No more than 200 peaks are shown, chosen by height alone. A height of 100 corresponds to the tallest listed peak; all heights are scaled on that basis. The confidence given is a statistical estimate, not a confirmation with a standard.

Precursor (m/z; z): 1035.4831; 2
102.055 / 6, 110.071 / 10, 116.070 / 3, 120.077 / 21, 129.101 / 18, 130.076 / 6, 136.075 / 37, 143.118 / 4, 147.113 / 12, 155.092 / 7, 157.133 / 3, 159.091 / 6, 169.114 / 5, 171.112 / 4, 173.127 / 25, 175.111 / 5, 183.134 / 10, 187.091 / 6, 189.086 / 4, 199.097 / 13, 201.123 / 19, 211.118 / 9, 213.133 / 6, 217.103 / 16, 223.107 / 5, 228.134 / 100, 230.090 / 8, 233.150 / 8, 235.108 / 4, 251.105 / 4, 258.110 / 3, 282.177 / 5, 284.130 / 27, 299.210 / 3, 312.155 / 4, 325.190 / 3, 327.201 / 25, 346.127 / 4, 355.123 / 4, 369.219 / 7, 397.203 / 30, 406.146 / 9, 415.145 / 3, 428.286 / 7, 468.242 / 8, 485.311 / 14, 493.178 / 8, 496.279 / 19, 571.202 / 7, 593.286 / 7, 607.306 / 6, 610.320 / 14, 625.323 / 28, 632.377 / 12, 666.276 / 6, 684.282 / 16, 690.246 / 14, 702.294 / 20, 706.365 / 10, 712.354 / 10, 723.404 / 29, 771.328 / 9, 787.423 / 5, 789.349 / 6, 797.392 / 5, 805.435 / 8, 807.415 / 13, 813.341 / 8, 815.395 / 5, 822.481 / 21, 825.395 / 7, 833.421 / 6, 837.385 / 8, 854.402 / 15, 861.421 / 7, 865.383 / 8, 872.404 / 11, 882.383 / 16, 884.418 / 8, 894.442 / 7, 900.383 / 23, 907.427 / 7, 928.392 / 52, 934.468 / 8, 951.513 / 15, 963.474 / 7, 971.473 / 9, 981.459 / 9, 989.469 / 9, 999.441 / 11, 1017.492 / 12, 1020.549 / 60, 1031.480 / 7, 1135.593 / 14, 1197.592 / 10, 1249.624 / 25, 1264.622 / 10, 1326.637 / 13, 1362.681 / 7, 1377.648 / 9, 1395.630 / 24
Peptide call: (-17.03)-QMYSQSINDPSGFFGPLAK, 99%
PTMs: cyclisation to pyroglutamate on the N-terminus; Elemental formula: C94H136N22O29S; Precursor error: -2.3 ppm; Explained intensity: 23%; Cleavages seen: 10 of 18; Order taken from the database: Q1-Y3, Q5-S6, P10-F13, P16-A18
Explained peaks: 129.10 -> y1-18, 136.08 -> Imm-Y, 147.11 -> y1, 201.12 -> y2-17, 406.15 -> b3, 428.29 -> y4, 485.31 -> y5, 493.18 -> b4, 625.32 -> y12^2, 632.38 -> y6, 690.25 -> b6-18, 971.47 -> y18-17^2, 1020.55 -> y10, 1135.59 -> y11, 1249.62 -> y12, 1362.68 -> y13

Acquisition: For digestion, trypsin was used.